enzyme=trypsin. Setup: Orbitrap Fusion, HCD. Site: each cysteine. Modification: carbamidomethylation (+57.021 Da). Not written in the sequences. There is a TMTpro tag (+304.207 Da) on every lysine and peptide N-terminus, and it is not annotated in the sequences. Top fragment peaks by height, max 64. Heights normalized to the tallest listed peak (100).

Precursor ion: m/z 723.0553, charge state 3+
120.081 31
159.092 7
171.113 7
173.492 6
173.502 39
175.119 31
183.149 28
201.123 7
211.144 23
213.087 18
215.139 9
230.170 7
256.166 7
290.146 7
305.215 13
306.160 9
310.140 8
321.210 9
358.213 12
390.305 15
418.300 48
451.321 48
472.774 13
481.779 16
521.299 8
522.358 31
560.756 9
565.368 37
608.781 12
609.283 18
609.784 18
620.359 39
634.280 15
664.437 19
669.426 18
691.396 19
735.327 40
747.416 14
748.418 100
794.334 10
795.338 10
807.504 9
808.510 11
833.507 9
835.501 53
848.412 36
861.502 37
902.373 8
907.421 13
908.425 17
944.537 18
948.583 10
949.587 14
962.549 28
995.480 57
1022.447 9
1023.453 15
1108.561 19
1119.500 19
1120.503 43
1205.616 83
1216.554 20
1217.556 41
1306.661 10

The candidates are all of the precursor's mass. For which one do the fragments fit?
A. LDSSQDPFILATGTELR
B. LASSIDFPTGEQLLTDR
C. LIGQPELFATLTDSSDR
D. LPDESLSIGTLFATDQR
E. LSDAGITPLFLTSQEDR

LSDAGITPLFLTSQEDR, listed as E. b and y ions matched: 3 for A, 3 for B, 3 for C, 2 for D and 15 for E.

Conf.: 99%
Fragment matches:
175.119 → y1 +R
290.146 → y2 +D
634.280 → y5 +SQE
735.327 → y6 +T
848.412 → y7 +L
995.480 → y8 +F
1108.561 → y9 +L
1205.616 → y10 +P
1306.661 → y11 +T
418.300 → b1 +L
620.359 → b3 +SD
691.396 → b4 +A
748.418 → b5 +G
861.502 → b6 +I
962.549 → b7 +T
944.537 → b7-H2O
390.305 → a1
833.507 → a6
171.113 → int GI
183.149 → int PL-CO
211.144 → int PL
215.139 → int IT
358.213 → int PLF
120.081 → imm F
305.215 → intact tag
Likely co-fragmented peptide: LFVGNLPPDITEEEMR, charge 3, m/z 722.05; its peaks: y2 306.160, b2 565.368, b3 664.437, y6 794.334, b5 835.501, y7 907.421, b6 948.583, y8 1022.447, y9 1119.500, y10 1216.554